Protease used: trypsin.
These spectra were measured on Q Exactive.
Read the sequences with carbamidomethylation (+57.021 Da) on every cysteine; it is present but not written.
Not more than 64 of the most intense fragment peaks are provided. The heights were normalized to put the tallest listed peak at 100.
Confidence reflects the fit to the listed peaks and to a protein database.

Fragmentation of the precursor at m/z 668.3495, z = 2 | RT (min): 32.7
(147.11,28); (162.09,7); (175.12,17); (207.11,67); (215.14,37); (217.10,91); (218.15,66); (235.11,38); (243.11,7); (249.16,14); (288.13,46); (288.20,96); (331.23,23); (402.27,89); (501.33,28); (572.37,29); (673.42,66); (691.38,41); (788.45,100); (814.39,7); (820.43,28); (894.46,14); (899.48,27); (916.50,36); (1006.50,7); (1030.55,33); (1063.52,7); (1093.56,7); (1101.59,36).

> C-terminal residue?
Lysine, written K.

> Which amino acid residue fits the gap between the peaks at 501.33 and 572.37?
The match is alanine (A): gap 71.04, residue mass 71.04.

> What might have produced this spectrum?
FSANQDTAVALAK (99%)

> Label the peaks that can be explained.
147.11,y1
218.15,y2
331.23,y3
402.27,y4
501.33,y5
572.37,y6
673.42,y7
788.45,y8
916.50,y9
1030.55,y10
1101.59,y11
235.11,b2
899.48,y9-NH3
217.10,b2-H2O
288.13,b3-H2O
207.11,a2
243.11,internal NQ

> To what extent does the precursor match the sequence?
The theoretical m/z is 668.3488, which gives an error of +1.1 ppm.

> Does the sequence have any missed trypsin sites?
Zero missed sites.